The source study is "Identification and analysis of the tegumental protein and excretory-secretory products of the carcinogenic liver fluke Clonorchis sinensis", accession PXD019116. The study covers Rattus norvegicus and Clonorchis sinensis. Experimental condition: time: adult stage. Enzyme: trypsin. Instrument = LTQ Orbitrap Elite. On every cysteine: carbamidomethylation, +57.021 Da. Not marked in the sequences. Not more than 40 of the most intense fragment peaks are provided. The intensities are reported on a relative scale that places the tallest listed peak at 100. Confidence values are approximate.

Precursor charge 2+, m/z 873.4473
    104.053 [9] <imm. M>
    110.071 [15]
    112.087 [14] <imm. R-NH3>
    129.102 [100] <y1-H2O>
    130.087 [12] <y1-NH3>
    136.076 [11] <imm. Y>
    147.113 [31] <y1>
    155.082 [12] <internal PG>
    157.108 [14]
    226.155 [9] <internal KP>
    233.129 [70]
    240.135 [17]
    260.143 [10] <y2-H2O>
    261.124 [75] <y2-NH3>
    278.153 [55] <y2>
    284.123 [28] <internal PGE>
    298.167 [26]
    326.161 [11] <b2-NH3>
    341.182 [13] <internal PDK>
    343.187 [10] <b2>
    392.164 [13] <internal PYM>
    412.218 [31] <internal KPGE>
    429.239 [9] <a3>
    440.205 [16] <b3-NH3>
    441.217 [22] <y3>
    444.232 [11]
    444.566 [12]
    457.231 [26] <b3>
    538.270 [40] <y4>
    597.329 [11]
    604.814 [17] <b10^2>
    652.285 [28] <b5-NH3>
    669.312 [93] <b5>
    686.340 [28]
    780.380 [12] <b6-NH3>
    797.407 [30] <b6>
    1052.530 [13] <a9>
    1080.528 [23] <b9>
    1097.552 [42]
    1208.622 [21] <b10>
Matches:
#1 RWNPDKPGEKPYMK | 0.99
Mods: none
Elemental formula: C79H120N22O21S
Theoretical neutral mass: 1744.8719 Da
Precursor mass error: +4.7 ppm
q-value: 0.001
Taxon: Clonorchis sinensis